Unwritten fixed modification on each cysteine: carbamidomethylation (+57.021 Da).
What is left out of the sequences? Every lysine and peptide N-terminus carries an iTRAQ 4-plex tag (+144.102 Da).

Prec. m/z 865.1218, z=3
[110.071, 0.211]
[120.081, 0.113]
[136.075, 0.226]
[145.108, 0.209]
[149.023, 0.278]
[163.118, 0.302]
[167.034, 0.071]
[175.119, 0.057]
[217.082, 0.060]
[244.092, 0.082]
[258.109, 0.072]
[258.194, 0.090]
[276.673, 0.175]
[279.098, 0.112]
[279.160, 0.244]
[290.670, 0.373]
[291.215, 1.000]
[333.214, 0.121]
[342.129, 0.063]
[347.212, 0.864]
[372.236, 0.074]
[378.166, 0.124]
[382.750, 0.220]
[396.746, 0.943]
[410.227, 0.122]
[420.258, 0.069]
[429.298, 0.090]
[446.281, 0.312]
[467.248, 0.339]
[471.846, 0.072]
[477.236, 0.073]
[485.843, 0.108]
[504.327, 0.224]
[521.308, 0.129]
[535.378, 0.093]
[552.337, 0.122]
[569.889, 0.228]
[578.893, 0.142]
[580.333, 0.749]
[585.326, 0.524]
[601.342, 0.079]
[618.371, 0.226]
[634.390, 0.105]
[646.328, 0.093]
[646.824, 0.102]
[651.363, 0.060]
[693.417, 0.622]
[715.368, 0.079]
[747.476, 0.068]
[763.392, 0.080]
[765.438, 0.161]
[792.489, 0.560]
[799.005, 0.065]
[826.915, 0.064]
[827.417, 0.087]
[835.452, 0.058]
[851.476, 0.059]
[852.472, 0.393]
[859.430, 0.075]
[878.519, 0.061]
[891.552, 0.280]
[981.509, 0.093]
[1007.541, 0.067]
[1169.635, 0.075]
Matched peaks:
mz,ion
291.215,y1 +K
504.327,y3 +NV
618.371,y4 +N
765.438,y5 +F
852.472,y6 +S
981.509,y7 +E
410.227,b3 +GAH
467.248,b4 +G
580.333,b5 +I
290.670,b5^2
693.417,b6 +I
347.212,b6^2
792.489,b7 +V
396.746,b7^2
891.552,b8 +V
446.281,b8^2
1169.635,b10 +YD
585.326,b10^2
601.342,y4-17
835.452,y6-17
552.337,a5
217.082,internal TD
244.092,internal DQ
258.109,internal QE
279.098,internal YD
378.166,internal VYD
477.236,internal VVYD
110.071,H immonium
120.081,F immonium
136.075,Y immonium
145.108,whole tag
Candidates, best first:
- GAHGIIVVYDVTDQESFNNVK [99%]
PTMs: only the fixed ones; Chemical formula: C110[13C]6H181N29[15N]2O36; Mass error: +0.3 ppm; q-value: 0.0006; From protein: Ras-related protein Rab-1A (RAB1A, P62820); Protein positions: 83-103; Organism: Homo sapiens

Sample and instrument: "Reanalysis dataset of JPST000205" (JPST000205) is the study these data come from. Organism: Homo sapiens. Sample details: strain: HCT116; material: cells; health: colorectal cancer; itraq mix: metastatic clone (116, 117) vs non-metastatic parent clone (114, 115). The peptides come from proteins digested with trypsin. The peptides were measured on LTQ Orbitrap Velos.